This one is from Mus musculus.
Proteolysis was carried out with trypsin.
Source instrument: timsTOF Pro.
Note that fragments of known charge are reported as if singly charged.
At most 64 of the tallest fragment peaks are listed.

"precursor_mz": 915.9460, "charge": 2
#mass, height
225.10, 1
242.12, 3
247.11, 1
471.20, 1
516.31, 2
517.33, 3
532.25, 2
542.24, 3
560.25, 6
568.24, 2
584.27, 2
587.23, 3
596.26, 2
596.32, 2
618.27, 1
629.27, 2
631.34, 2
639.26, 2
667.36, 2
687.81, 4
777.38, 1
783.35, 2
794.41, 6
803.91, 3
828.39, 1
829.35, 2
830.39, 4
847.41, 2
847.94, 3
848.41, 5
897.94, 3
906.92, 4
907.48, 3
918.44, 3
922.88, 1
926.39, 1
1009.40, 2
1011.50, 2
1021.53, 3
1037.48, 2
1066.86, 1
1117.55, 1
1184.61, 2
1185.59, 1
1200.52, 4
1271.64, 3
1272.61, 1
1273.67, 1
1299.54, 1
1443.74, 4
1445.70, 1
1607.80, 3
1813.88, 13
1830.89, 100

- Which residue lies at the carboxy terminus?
  R = arginine.

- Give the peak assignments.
  794.41 y6 | 1021.53 y8 +NI | 1184.61 y9 +Y | 1271.64 y10 +S | 1443.74 y12 +TA | 803.91 y13²⁺ +Y | 847.41 y14²⁺ +S | 225.10 b2 +HS | 560.25 b5 +YTA | 1037.48 b9 | 1200.52 b10 +Y | 777.38 y6-NH3 | 471.20 b4-H2O | 542.24 b5-H2O | 629.27 b6-H2O | 532.25 a5 | 906.92 precursor-H2O²⁺ | 1830.89 precursor

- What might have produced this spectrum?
  HSYTASYNIYDVNKR (near certain)

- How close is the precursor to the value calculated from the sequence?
  Referenced to the computed m/z of 915.9421, the error is +4.3 ppm.

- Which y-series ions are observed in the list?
  y6, y8, y9, y10, y12, y13 and y14.